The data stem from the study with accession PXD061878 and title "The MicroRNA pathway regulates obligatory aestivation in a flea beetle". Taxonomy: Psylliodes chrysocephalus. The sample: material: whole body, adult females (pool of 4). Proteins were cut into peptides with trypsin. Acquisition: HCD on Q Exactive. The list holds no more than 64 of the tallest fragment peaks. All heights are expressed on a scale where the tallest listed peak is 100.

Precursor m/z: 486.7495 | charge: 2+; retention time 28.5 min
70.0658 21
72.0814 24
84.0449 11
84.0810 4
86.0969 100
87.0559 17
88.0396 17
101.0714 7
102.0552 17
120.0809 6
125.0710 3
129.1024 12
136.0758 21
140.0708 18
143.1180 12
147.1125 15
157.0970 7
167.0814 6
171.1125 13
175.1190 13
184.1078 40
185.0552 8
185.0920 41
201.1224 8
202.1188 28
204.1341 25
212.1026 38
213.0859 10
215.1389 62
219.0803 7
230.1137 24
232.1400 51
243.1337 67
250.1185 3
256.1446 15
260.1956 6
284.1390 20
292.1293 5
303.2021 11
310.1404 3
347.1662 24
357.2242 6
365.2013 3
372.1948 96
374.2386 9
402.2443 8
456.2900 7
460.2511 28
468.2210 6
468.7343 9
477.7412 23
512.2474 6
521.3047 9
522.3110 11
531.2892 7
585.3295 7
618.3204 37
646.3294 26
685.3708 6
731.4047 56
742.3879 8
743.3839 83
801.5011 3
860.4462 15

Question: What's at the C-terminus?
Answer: Arginine, written R.

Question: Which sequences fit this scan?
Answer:
* QTPWLDGR [0.99]

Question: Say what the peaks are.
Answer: 70.0658 imm(P), 84.0449 imm(Q-17), 86.0969 imm(L/I), 88.0396 imm(D), 101.0714 a1, 175.1190 y1, 202.1188 a2, 212.1026 b2-18, 213.0859 b2-17, 230.1137 b2, 232.1400 y2, 256.1446 int PW-28, 284.1390 int PW, 310.1404 b3-17, 347.1662 y3, 372.1948 y6^2, 460.2511 y4, 477.7412 p-18^2, 512.2474 int PWLD, 646.3294 y5, 743.3839 y6

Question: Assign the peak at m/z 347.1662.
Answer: m/z 347.1662 = y3; the last 3 residues (DGR), charge 1+.

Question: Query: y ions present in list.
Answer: y1, y2, y3, y4, y5 and y6.